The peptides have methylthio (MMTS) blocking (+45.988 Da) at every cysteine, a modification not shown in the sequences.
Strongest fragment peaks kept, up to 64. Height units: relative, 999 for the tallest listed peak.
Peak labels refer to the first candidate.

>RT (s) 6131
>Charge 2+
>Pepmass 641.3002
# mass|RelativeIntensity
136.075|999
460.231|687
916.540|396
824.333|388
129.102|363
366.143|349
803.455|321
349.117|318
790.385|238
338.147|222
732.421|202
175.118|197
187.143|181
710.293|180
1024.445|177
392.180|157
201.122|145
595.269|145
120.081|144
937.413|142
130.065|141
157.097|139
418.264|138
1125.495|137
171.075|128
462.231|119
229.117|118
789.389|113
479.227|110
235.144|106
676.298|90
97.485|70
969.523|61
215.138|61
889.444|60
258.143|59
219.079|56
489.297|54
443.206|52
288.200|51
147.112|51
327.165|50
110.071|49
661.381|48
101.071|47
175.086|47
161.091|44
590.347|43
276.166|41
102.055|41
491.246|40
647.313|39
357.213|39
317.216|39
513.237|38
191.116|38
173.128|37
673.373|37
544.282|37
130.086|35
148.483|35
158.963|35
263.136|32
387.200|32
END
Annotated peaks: 824.333: y7 | 129.102: a2 | 175.118: y1 | 710.293: y6 | 1024.445: y9 | 595.269: y5 | 937.413: y8 | 157.097: b2 | 1125.495: y10 | 258.143: b3 | 327.165: b4-H2O | 276.166: y2
Top hit: GVTSLNDCGLTR
How sure: 0.99
Chemical formula: C50H88N16O19S2; Theoretical neutral mass: 1280.5853 Da; Mass error: +0.4 ppm; Cleavages seen: 8 of 11; Organism: Saccharomyces cerevisiae; Neutral mass: 1280.586 Da; Order not shown by the fragments: G1-V2, C8-L10

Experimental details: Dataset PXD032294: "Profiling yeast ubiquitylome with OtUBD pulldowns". The sample was obtained from Saccharomyces cerevisiae. Digestion of the proteins employed trypsin. The experiment used Q Exactive as its mass spectrometer.